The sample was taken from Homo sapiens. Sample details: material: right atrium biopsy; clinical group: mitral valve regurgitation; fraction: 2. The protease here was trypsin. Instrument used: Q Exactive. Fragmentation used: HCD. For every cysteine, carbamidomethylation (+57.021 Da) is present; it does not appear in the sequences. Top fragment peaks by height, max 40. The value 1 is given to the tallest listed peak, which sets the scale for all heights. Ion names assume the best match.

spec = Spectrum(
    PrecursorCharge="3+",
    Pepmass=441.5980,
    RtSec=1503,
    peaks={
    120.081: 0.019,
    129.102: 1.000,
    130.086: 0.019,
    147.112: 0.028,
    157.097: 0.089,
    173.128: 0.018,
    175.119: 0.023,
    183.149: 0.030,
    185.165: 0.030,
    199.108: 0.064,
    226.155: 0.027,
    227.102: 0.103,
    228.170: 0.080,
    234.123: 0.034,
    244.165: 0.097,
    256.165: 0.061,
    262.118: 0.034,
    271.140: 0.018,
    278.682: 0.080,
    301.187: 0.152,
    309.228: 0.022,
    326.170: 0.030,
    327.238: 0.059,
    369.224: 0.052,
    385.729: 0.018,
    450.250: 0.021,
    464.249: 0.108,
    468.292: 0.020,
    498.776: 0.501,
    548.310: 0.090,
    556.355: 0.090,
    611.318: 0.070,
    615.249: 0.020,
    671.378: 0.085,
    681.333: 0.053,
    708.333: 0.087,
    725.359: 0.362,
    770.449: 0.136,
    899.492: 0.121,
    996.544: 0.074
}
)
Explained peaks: y(1)-H2O 129.102 | y(9)^2+ 498.776 | y(3) 301.187 | y(7) 770.449 | y(8) 899.492 | int. PE 227.102 | y(2) 244.165 | y(5) 556.355 | y(10)^2+ 548.310 | y(6) 671.378 | b(2) 228.170 | y(5)^2+ 278.682 | y(9) 996.544 | int. PE-CO 199.108 | b(3) 327.238 | int. VPE 326.170 | y(1) 147.112 | y(2)-H2O 226.155 | b(3)-H2O 309.228 | y(8)^2+ 450.250 | y(1)-NH3 130.086 | y(7)^2+ 385.729
Interpretation: VKVPEVDVRGPK (firm)
Molecular formula: C59H103N17O17
Calculated monoisotopic mass: 1321.7718 Da
Error: +0.3 ppm
Intensity explained: 72%
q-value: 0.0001